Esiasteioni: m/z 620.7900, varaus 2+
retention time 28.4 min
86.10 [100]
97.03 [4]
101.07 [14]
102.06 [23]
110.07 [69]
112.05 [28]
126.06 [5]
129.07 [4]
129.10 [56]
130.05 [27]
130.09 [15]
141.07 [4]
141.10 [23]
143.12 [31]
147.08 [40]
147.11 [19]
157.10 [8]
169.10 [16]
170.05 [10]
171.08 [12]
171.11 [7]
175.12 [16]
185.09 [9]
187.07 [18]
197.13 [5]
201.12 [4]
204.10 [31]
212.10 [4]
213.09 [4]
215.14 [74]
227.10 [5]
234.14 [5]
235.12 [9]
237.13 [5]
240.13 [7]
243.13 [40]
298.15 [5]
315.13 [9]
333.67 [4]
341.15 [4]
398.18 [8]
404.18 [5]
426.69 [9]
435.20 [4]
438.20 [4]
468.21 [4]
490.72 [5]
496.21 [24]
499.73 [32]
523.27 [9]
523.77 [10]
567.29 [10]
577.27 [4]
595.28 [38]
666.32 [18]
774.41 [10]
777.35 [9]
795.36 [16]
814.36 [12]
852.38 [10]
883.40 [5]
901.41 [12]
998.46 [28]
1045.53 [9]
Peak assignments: immonium L/I = 86.10 | immonium Q = 101.07 | immonium E = 102.06 | immonium H = 110.07 | y1-H2O = 129.07 | y1-NH3 = 130.05 | internal VA-CO = 143.12 | y1 = 147.08 | internal PS-CO = 157.10 | internal VA = 171.11 | internal PS = 185.09 | y2-NH3 = 187.07 | y2 = 204.10 | a2 = 215.14 | internal EP = 227.10 | internal HV = 237.13 | b2 = 243.13 | y3-H2O = 315.13 | y4 = 404.18 | y10-H2O^2+ = 490.72 | internal PSSSH = 496.21 | y10^2+ = 499.73 | internal PSSSHV = 595.28 | y8 = 814.36 | y9-H2O = 883.40 | y9 = 901.41 | y10 = 998.46
Suggested sequence: IEPSSSHVAEGQ [0.90]
Mods: none; Formula: C51H81N15O21; Theoretical neutral mass: 1239.5731 Da; Mass error: -6.2 ppm; Share of listed intensity explained: 63%; Bond coverage: 6 of 11; Source protein: Basement membrane-specific heparan sulfate proteoglycan core protein (HSPG2, P98160); Location: 2156-2167; Taxon: Homo sapiens; Observed mass: 1239.565 Da; Residues whose order the peaks leave open: I1-E2, S5-V8, A9-E10

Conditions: The sample analysed here came from Homo sapiens. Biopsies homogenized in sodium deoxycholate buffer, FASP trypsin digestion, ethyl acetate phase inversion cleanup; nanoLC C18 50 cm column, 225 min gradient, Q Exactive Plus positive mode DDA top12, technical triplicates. Experimental condition: material: colon mucosa biopsy (sigmoid); clinical group: ulcerative colitis (non-inflamed tissue); method: nanoLC C18, Q Exactive Plus, positive DDA, label-free. Which fragmentation method? HCD.